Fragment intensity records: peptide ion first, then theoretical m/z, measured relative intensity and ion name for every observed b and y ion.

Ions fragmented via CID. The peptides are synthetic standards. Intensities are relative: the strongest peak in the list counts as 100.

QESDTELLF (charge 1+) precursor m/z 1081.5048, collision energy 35
345.140	1	b3
392.254	1	y3
460.167	3	b4
521.297	1	y4
561.215	2	b5
622.345	1	y5
690.258	10	b6
737.372	1	y6
803.342	35	b7
824.404	2	y7
916.426	100	b8
953.446	1	y8

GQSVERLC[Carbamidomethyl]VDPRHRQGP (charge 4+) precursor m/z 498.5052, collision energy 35
173.092	1	y2
186.087	2	b2
229.130	1	y4++
250.809	1	y6+++
273.119	1	b3
283.160	1	y7+++
301.151	1	y3
329.169	1	b6++
354.525	1	y9+++
372.188	1	b4
385.711	1	b7++
407.868	1	y10+++
424.236	100	y7++
457.252	1	y4
465.727	2	b8++
481.749	1	y8++
501.230	1	b5
512.256	1	b13+++
515.261	1	b9++
531.284	1	y9++
540.611	2	y13+++
564.290	18	b14+++
572.774	29	b10++
573.634	14	y14+++
594.311	1	y5
606.976	1	b15+++
611.299	1	y10++
621.301	1	b11++
645.331	1	y16+++
657.331	1	b6
667.841	1	y11++
699.351	1	b12++
750.412	1	y6
770.416	1	b7
810.413	1	y13++
847.465	1	y7
903.463	1	y15++
930.446	1	b8
962.492	1	y8
1029.515	1	b9
1061.560	1	y9

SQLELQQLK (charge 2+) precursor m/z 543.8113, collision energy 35
216.098	42	b2
260.197	6	y2
315.203	1	y5++
329.182	19	b3
388.255	12	y3
436.266	4	y7++
458.225	13	b4
500.295	3	y8++
516.314	41	y4
571.309	11	b5
629.398	33	y5
699.367	7	b6
758.441	56	y6
827.426	6	b7
871.525	100	y7
940.510	14	b8
999.583	1	y8

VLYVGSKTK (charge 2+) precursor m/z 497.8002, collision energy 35
147.113	1	y1
213.160	25	b2
232.147	1	y4++
248.160	3	y2
260.658	1	y5++
310.192	1	y6++
374.224	2	b7++
376.223	27	b3
376.255	27	y3
391.724	49	y7++
424.747	1	b8++
448.266	26	y8++
463.287	6	y4
475.292	8	b4
520.309	62	y5
532.313	1	b5
619.345	46	b6
619.377	46	y6
747.440	2	b7
782.441	100	y7
848.488	4	b8
895.525	4	y8

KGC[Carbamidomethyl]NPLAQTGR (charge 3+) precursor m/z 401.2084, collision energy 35
167.098	1	y3++
175.119	4	y1
186.124	1	b2
231.127	8	y4++
232.140	10	y2
266.646	17	y5++
279.129	68	b5++
323.188	8	y6++
333.188	16	y3
335.671	98	b6++
346.154	1	b3
371.189	56	b7++
371.714	26	y7++
435.219	15	b8++
460.197	20	b4
461.247	54	y4
485.742	14	b9++
508.751	2	y9++
514.253	26	b10++
532.284	100	y5
557.250	5	b5
645.368	1	y6
670.334	17	b6
741.371	4	b7
742.421	2	y7
869.430	1	b8

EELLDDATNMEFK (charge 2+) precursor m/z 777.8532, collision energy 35
259.092	6	b2
294.181	13	y2
372.177	11	b3
385.181	1	y6++
423.224	12	y3
478.213	1	y8++
485.261	6	b4
535.727	2	y9++
554.264	20	y4
592.269	8	y10++
600.288	6	b5
648.811	22	y11++
668.307	31	y5
713.332	2	y12++
715.314	5	b6
769.355	47	y6
786.352	1	b7
840.392	28	y7
887.399	6	b8
955.419	42	y8
1001.442	5	b9
1070.446	100	y9
1132.483	6	b10
1183.530	32	y10
1261.525	9	b11
1296.614	14	y11
1408.594	5	b12
1425.657	1	y12